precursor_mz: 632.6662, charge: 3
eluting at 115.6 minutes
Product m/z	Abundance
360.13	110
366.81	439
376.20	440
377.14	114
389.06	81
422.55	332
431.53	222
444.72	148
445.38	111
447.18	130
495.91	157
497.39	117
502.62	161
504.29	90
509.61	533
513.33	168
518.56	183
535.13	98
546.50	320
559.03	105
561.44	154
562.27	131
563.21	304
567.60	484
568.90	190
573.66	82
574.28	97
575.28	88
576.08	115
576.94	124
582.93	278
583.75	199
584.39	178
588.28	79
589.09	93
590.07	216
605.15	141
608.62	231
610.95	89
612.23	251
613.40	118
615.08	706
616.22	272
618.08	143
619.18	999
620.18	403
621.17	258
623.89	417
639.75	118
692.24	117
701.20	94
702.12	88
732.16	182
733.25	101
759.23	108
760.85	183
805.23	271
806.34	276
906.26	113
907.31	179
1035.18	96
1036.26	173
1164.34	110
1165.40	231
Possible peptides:
1. (tmt)-EGLYITEEIY(ph)K(tmt), probability 99%
Modifications: a TMT 6/10/11-plex tag on the N-terminus, phosphorylation on Y10 and a TMT 6/10/11-plex tag on K11
Elemental formula: C79[13C]8H137N14[15N]2O28P
Calculated monoisotopic mass: 1894.9735 Da
Precursor mass error: +1.7 ppm
Matched intensity: 29%
Bonds covered: 6 of 10
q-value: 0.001
Species: Mus musculus
Measured neutral mass: 1894.977 Da
Stretches of unproven order: E1-Y4
Assignments:
y(3)²⁺	366.81
y(1)	376.20
y(1)+i	377.14
y(5)²⁺	495.91
y(6)²⁺	546.50
b(8)²⁺	582.93
y(2)	619.18
y(2)+i	620.18
b(4)	692.24
y(3)	732.16
y(3)+i	733.25
b(5)	805.23

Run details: The sample was prepared from Mus musculus. Sample details: strain: Collaborative Cross strains (mixed in multiplex); material: liver; treatment: fasted 6 hours; extract: Fe-NTA phosphopeptide enrichment; multiplexed samples: male and female mice of 58 Collaborative Cross strains plus pooled reference. enzyme=trypsin. Precursors were fragmented using CID. Fragment m/z values are accurate only to about 0.5.